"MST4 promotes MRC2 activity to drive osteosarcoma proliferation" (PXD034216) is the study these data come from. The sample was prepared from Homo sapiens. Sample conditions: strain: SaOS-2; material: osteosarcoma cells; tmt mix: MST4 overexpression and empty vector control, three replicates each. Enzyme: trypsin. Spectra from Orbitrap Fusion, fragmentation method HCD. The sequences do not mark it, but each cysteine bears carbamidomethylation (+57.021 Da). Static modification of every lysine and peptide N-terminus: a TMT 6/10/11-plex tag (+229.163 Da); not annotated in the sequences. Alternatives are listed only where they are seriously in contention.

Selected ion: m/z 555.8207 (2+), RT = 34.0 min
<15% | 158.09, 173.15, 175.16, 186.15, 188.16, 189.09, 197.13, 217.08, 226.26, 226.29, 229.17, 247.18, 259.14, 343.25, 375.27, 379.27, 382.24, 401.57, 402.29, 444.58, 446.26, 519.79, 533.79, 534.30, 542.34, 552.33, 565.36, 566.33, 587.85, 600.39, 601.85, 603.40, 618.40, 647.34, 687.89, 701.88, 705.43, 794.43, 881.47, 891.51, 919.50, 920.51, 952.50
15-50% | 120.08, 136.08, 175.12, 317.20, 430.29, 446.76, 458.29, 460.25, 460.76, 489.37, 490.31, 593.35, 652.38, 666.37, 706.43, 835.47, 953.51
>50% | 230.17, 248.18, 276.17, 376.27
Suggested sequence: SLYLETR
Chance of being right: 0.99
Next best: -
PTMs: only the fixed ones
Elemental formula: C47[13C]4H84N11[15N]O15
Theoretical neutral mass: 1109.6284 Da
Matched intensity: 36%
Cleavages seen: 6 of 6
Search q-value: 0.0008
Protein: Sentrin-specific protease 1 (SENP1, Q9P0U3)
Measured neutral mass: 1109.627 Da
Order not fixed by the main ion series: none
What each peak is: {"136.08": "immonium Y", "158.09": "y1-NH3", "175.12": "y1", "230.17": "whole tag", "259.14": "y2-NH3", "276.17": "y2", "317.20": "b1", "402.29": "a2", "430.29": "b2", "565.36": "a3", "593.35": "b3", "706.43": "b4", "835.47": "b5"}